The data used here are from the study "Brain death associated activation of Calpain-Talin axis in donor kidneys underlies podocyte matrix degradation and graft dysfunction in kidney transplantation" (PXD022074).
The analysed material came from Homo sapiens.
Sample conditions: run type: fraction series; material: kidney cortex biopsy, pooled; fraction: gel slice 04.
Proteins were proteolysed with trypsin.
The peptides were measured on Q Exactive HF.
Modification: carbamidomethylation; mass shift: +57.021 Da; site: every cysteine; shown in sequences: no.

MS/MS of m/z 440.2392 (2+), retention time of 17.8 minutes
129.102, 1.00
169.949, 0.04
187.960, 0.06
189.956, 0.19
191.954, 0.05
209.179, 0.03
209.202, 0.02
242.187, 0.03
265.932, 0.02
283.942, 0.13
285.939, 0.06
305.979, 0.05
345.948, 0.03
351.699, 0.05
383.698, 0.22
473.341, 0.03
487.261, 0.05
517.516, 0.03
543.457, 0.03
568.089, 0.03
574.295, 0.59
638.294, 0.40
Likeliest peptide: KIYDGGAR (prob. 0.60)
Neutral mass: 878.464 Da
Ion assignments: 638.29 [y6] | 242.19 [b2 +KI]